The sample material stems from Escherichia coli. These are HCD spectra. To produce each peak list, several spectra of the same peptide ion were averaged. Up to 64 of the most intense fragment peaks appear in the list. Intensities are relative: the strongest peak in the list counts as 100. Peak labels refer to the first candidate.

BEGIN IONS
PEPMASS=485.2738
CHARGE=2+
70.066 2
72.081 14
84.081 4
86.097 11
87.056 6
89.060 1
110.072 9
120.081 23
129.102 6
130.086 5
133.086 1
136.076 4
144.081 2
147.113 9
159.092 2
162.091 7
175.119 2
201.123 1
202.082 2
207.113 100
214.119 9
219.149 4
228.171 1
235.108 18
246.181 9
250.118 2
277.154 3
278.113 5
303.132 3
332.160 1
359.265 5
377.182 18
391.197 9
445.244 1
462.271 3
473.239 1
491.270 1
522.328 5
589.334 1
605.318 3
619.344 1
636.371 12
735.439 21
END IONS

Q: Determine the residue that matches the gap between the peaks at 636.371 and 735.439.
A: They sit 99.068 apart, and that matches valine (V) (residue mass 99.068).

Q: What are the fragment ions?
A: imm(V) = 72.081, imm(K-NH3) = 84.081, imm(L/I) = 86.097, imm(N) = 87.056, imm(F) = 120.081, y1-H2O+ = 129.102, y1-NH3+ = 130.086, imm(Y) = 136.076, y1+ = 147.113, a2+ = 207.113, VN internal = 214.119, y2-H2O+ = 228.171, b2+ = 235.108, y2+ = 246.181, NY-CO internal = 250.118, YL internal = 277.154, NY internal = 278.113, y3+ = 359.265, VNY internal = 377.182, NYL internal = 391.197, y4+ = 522.328, y5-NH3+ = 619.344, y5+ = 636.371, y6+ = 735.439

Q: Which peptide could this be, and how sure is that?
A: SFVNYLVK
Match confidence: very high, 99%